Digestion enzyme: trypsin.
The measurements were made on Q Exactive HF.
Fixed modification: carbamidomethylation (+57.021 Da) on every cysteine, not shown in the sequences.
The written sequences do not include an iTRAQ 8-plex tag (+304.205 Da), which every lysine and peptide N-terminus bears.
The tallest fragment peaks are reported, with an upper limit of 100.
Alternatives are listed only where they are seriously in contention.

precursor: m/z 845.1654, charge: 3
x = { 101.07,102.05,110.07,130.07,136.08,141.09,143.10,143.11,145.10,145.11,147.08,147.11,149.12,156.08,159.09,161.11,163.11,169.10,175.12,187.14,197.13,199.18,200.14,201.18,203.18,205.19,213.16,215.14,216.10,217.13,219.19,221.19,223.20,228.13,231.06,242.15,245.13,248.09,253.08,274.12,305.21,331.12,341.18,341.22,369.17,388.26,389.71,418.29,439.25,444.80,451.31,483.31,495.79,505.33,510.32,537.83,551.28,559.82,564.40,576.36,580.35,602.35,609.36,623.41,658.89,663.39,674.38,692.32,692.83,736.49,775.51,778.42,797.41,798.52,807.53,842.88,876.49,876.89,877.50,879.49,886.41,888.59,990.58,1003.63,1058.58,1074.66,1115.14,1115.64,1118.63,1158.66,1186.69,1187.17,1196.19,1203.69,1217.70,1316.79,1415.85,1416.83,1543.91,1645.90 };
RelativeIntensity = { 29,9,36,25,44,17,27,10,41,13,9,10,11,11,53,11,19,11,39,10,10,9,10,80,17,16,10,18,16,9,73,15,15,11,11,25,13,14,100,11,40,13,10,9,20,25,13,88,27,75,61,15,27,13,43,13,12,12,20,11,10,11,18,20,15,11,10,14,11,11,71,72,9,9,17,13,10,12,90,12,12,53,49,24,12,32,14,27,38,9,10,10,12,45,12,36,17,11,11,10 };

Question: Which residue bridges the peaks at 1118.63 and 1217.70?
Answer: Gap of 99.07 observed, consistent with residue mass 99.07 for valine (V).

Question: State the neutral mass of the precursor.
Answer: The neutral mass is 2532.474 Da, from (m/z − 1.00728) × 3.

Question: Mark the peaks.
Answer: 175.12 y1 | 775.51 y4 | 388.26 y4²⁺ | 888.59 y5 | 444.80 y5²⁺ | 1003.63 y6 | 1074.66 y7 | 537.83 y7²⁺ | 1203.69 y8 | 602.35 y8²⁺ | 1316.79 y9 | 658.89 y9²⁺ | 1415.85 y10 | 1543.91 y11 | 1058.58 y17²⁺ | 418.29 b1 | 505.33 b2 | 576.36 b3 | 663.39 b4 | 778.42 b5 | 877.50 b6 | 990.58 b7 | 1118.63 b8 | 1217.70 b9 | 1645.90 b13 | 1186.69 y8-NH3 | 341.22 internal VIQ | 101.07 Imm-Q | 102.05 Imm-E | 305.21 intact tag

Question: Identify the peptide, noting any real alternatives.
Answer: LSASDVIQVIEADLPAKR
Probability: 99%
Next best: none

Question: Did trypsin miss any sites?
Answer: 1 found, after K17.